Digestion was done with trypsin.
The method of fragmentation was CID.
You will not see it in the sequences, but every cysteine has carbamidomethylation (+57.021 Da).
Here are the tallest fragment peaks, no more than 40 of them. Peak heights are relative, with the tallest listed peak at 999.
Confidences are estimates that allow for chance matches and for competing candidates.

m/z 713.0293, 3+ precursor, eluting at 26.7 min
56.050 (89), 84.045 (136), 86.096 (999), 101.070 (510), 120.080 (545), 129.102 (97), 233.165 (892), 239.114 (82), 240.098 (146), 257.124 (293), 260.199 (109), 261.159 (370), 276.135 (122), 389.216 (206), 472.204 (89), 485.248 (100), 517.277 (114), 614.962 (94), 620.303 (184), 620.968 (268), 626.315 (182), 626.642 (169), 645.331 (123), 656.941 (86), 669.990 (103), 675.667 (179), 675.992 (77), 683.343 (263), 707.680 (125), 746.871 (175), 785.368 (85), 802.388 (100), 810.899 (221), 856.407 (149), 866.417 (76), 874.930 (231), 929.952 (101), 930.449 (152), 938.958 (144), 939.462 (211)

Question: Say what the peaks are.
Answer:
472.204,y3
785.368,y6
856.407,y7
485.248,y8^2+
746.871,y12^2+
810.899,y13^2+
874.930,y14^2+
938.958,y15^2+
261.159,b2
389.216,b3
517.277,b4
645.331,b5
802.388,y13-NH3^2+
866.417,y14-NH3^2+
929.952,y15-H2O^2+
930.449,y15-NH3^2+
233.165,a2
257.124,QQ internal
276.135,FQ internal
84.045,immonium E-H2O
86.096,immonium L/I
101.070,immonium Q
120.080,immonium F
939.462,y15^2+ isotope

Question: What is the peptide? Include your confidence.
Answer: LFQQQQFTFIAALEHCR
Probability correct: 0.99

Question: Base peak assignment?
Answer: That peak, m/z 86.096, is immonium L/I: the immonium ion of leucine or isoleucine.